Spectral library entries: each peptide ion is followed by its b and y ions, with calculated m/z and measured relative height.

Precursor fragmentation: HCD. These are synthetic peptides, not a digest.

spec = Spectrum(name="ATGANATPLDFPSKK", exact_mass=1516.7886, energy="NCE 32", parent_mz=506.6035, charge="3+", m_z=[147.113, 173.092, 230.114, 230.150, 275.208, 301.151, 303.684, 361.198, 362.240, 415.194, 417.740, 459.293, 466.266, 486.231, 516.790, 552.308, 587.278, 606.361, 609.330, 644.848, 673.359, 684.331, 721.388, 723.883, 834.472, 912.442, 931.525, 1032.572, 1103.609, 1217.652], h=[5.6, 32.0, 5.4, 2.7, 3.9, 3.1, 4.6, 0.7, 3.7, 19.3, 0.6, 41.2, 42.3, 4.7, 9.9, 2.1, 2.9, 27.1, 5.8, 3.9, 13.7, 1.1, 26.6, 2.7, 11.1, 0.6, 100.0, 16.0, 5.5, 1.7], label=["y1", "b2", "b3", "y4(2+)", "y2", "b4", "y5(2+)", "y6(2+)", "y3", "b5", "y7(2+)", "y4", "y8(2+)", "b6", "y9(2+)", "y10(2+)", "b7", "y5", "y11(2+)", "y12(2+)", "y13(2+)", "b8", "y6", "y14(2+)", "y7", "b10", "y8", "y9", "y10", "y11"])

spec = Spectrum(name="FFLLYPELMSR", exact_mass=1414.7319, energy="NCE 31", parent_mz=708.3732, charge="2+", m_z=[175.119, 262.151, 295.144, 366.689, 393.191, 408.228, 448.221, 506.276, 521.312, 635.318, 732.371, 895.434, 1008.518, 1121.602], h=[4.0, 0.9, 65.5, 4.3, 1.0, 33.3, 6.2, 5.2, 4.2, 1.7, 100.0, 64.7, 44.8, 31.8], label=["y1", "y2", "b2", "y6(2+)", "y3", "b3", "y7(2+)", "y4", "b4", "y5", "y6", "y7", "y8", "y9"])

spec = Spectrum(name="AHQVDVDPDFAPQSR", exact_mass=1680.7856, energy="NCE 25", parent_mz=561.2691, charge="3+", m_z=[209.103, 244.135, 262.151, 276.132, 279.653, 325.666, 337.162, 353.188, 383.180, 390.210, 431.706, 436.230, 459.227, 487.262, 489.220, 516.741, 551.257, 558.299, 562.754, 598.273, 650.326, 705.368, 765.353, 820.395, 917.448, 977.432, 1124.501, 1195.538], h=[5.1, 29.5, 0.9, 0.8, 6.1, 0.8, 7.0, 3.2, 4.0, 2.8, 1.5, 7.0, 75.7, 100.0, 6.4, 4.5, 13.9, 33.6, 10.2, 7.8, 18.0, 31.7, 65.5, 13.8, 15.8, 38.5, 4.6, 6.3], label=["b2", "y4(2+)", "y2", "b5(2+)", "y5(2+)", "b6(2+)", "b3", "y6(2+)", "b7(2+)", "y3", "b8(2+)", "b4", "y8(2+)", "y4", "b9(2+)", "y9(2+)", "b5", "y5", "b10(2+)", "b11(2+)", "b6", "y6", "b7", "y7", "y8", "b9", "b10", "b11"])

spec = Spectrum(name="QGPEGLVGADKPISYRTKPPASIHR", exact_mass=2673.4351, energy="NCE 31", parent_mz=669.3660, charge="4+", m_z=[175.119, 186.087, 389.222, 512.294, 541.642, 582.288, 584.341, 622.683, 646.362, 665.369, 680.384, 698.392, 706.891, 736.087, 738.378, 755.094, 763.434, 777.437, 798.108, 811.960, 830.459, 849.466, 876.007, 933.521, 997.550], h=[3.3, 2.3, 5.6, 1.0, 4.4, 1.4, 4.5, 1.6, 2.7, 100.0, 2.2, 16.5, 2.1, 4.5, 1.7, 12.0, 1.9, 2.2, 2.1, 22.3, 9.2, 4.8, 1.7, 1.2, 4.2], label=["y1", "b2", "y7(2+)", "y4", "y14(3+)", "b6", "y15(3+)", "y16(3+)", "y17(3+)", "y18(3+)", "y6", "y19(3+)", "y12(2+)", "y20(3+)", "b8", "y21(3+)", "y13(2+)", "y7", "y22(3+)", "y14(2+)", "y23(3+)", "y24(3+)", "y15(2+)", "y16(2+)", "y18(2+)"])

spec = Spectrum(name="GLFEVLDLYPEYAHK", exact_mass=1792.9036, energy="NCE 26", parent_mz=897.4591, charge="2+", m_z=[147.113, 171.113, 284.172, 318.181, 355.209, 447.224, 546.292, 568.275, 624.817, 647.315, 659.376, 674.351, 738.872, 744.367, 774.403, 812.406, 887.487, 907.431, 1020.515, 1050.551, 1135.542, 1248.626, 1347.694, 1476.737, 1510.746, 1623.805, 1647.805], h=[3.6, 3.2, 12.1, 19.9, 10.2, 41.1, 39.6, 0.5, 3.3, 3.1, 17.5, 3.7, 6.2, 100.0, 22.5, 10.8, 21.8, 76.0, 33.7, 13.3, 68.9, 72.0, 19.0, 5.5, 0.5, 0.4, 0.6], label=["y1", "b2", "y2", "b3", "y3", "b4", "b5", "y9(2+)", "y10(2+)", "y5", "b6", "y11(2+)", "y12(2+)", "y6", "b7", "y13(2+)", "b8", "y7", "y8", "b9", "y9", "y10", "y11", "y12", "b13", "y13", "b14"])

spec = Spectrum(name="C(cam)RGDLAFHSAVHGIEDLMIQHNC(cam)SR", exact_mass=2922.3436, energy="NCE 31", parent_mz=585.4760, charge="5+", m_z=[175.119, 337.145, 422.182, 451.216, 457.717, 470.223, 479.222, 489.187, 522.738, 523.237, 536.225, 550.932, 558.256, 570.600, 579.779, 589.274, 602.271, 607.790, 626.969, 627.302, 637.292, 656.312, 673.283, 701.814, 704.831, 786.867, 801.342, 820.377, 883.407, 914.426, 940.449], h=[45.9, 30.2, 12.9, 32.4, 18.5, 65.9, 13.6, 32.7, 18.4, 33.9, 54.1, 23.5, 31.2, 16.6, 25.9, 98.0, 28.5, 44.4, 22.5, 34.6, 29.2, 26.9, 100.0, 58.7, 37.2, 35.8, 41.8, 41.5, 17.5, 20.9, 25.5], label=["y1", "y5(2+)", "y3", "b12(3+)", "y7(2+)", "b13(3+)", "b8(2+)", "b4", "b9(2+)", "y8(2+)", "y4", "b15(3+)", "b10(2+)", "y14(3+)", "y9(2+)", "b16(3+)", "b5", "b11(2+)", "b17(3+)", "y16(3+)", "y10(2+)", "y17(3+)", "y5", "y11(2+)", "b13(2+)", "y13(2+)", "y6", "b7", "b16(2+)", "y7", "y16(2+)"])

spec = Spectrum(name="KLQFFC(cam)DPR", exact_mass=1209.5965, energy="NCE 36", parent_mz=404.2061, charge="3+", m_z=[136.589, 175.119, 185.626, 242.186, 272.172, 274.118, 370.245, 387.199, 517.313, 547.229, 664.382, 694.298], h=[0.3, 20.1, 0.2, 3.4, 100.0, 0.7, 6.5, 0.7, 9.6, 4.6, 1.0, 0.8], label=["y2(2+)", "y1", "b3(2+)", "b2", "y2", "y4(2+)", "b3", "y3", "b4", "y4", "b5", "y5"])